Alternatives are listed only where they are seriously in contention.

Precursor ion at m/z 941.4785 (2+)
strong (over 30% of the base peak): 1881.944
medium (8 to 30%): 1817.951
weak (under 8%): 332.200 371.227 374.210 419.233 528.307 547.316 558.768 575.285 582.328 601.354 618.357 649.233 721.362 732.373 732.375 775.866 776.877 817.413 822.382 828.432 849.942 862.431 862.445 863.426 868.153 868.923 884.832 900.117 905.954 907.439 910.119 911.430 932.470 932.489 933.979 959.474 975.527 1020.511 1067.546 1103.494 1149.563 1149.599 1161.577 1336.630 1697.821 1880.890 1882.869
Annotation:
1881.944 p
1697.821 y14
1149.563 y9
618.357 b6
932.470 p-H2O++
732.373 y12++
907.439 y7
1020.511 y8
721.362 y6
1161.577 b10
332.200 b3
975.527 b9
419.233 b4
862.431 b8
775.866 y13++
371.227 y3-NH3
547.316 b5
575.285 y9++
Ranking:
- LAFSKADELWEGM(+15.99)QIK	99%
Mods: oxidation on M13
Chemical formula: C85H132N20O26S
Monoisotopic mass: 1880.9342 Da
Mass error: +4.4 ppm
Cleavages seen: 9 of 15
Order not shown by the fragments: L1-A2, E11-K16

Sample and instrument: This sample is of Chryseobacterium nematophagum origin. Digestion: trypsin. Instrument: timsTOF HT.